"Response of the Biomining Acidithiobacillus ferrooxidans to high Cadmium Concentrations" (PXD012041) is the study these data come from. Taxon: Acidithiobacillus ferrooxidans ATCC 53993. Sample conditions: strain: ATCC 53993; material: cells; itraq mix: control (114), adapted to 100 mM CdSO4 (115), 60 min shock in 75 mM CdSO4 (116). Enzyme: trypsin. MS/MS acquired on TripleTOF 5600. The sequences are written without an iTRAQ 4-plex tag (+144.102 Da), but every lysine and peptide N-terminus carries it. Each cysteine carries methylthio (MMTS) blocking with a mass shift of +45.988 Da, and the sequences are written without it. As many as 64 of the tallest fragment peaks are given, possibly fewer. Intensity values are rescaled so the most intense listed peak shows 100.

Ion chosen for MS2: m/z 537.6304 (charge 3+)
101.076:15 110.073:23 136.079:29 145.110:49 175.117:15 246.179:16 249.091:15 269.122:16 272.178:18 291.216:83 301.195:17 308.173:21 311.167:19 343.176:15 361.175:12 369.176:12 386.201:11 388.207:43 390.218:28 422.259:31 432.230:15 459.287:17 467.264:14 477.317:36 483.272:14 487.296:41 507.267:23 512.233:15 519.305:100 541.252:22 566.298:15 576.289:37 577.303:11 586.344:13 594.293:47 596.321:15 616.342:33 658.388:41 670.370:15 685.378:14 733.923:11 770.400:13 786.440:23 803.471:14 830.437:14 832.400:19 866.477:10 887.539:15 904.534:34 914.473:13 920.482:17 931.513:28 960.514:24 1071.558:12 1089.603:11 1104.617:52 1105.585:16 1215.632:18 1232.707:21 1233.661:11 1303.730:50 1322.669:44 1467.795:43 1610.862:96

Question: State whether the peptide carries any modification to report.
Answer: None to report.

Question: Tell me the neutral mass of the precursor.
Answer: 1609.869 Da. Working: subtract the proton mass 1.00728 from the m/z, then multiply by 3.

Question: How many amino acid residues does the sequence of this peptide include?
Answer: The peptide has 11 residues.

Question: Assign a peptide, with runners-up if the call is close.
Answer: YAQSLTQRPMK
Conf.: 99%
Also possible: none found

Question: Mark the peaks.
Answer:
- 291.216: y1
- 422.259: y2
- 519.305: y3
- 803.471: y5
- 1104.617: y8
- 1232.707: y9
- 1303.730: y10
- 308.173: b1
- 507.267: b3
- 594.293: b4
- 658.388: y4-NH3
- 786.440: y5-NH3
- 576.289: b4-H2O
- 483.272: int TQRP
- 145.110: whole tag

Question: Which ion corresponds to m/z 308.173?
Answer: The m/z 308.173 peak is b1, meaning the first residue (Y), charge 1+.

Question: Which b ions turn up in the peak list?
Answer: b1, b3 and b4.

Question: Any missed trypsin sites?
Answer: It has none.